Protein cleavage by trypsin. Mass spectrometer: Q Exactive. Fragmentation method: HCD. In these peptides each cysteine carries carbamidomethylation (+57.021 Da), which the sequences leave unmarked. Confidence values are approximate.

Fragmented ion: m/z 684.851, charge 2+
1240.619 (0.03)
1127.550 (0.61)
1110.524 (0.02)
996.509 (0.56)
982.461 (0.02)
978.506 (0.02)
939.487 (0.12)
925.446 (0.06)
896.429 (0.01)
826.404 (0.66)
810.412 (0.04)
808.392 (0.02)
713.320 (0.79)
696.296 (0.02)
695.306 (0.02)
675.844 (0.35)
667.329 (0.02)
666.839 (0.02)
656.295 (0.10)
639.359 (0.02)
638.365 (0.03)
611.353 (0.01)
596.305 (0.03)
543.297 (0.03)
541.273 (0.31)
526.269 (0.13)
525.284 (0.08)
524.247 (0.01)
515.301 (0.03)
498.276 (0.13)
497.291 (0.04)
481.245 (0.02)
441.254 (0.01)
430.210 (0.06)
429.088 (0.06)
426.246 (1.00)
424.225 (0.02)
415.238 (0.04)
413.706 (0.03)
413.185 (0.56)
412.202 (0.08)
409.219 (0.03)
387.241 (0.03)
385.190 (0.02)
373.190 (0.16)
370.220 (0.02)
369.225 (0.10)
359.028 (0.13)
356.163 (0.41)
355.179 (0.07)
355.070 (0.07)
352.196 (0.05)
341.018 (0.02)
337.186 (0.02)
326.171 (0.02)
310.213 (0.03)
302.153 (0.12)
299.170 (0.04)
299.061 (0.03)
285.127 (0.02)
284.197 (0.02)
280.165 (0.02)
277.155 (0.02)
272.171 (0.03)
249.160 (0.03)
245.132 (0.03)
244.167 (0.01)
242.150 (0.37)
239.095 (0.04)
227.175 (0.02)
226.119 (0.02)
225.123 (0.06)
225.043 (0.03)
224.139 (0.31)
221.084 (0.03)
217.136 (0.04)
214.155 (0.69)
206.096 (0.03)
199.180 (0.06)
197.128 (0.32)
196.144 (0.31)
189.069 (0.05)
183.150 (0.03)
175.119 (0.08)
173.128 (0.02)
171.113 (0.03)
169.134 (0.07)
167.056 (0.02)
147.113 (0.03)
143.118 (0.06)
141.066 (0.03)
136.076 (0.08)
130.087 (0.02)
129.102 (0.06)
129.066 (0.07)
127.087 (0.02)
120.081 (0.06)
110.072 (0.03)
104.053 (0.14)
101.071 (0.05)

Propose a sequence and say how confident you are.
1. QLMGLLGDDGPPR (very strong)

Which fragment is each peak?
a1 101.071
M immonium 104.053
internal GL-CO 143.118
internal GL 171.113
y1 175.119
internal MG 189.069
internal LL-CO 199.180
a2 214.155
internal LM-CO 217.136
b2-H2O 224.139
b2-NH3 225.123
internal LL 227.175
b2 242.150
internal LM 245.132
y2 272.171
internal GLL 284.197
internal LMG 302.153
y3-NH3 352.196
b3-H2O 355.179
b3-NH3 356.163
y3 369.225
b3 373.190
y4-NH3 409.219
b4-H2O 412.202
b4-NH3 413.185
y8^2 413.706
internal LMGL 415.238
y4 426.246
b4 430.210
a5 515.301
y5-NH3 524.247
b5-H2O 525.284
b5-NH3 526.269
y5 541.273
b5 543.297
b6-H2O 638.365
b6-NH3 639.359
y6 656.295
precursor-H2O^2 675.844
y7-H2O 695.306
y7-NH3 696.296
y7 713.320
y8-H2O 808.392
b8-H2O 810.412
y8 826.404
b9-H2O 925.446
y9 939.487
y10-H2O 978.506
b10-H2O 982.461
y10 996.509
y11-NH3 1110.524
y11 1127.550

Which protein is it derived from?
Undifferentiated embryonic cell transcription factor 1 (Utf1, Q6J1H4), residues 142 to 154.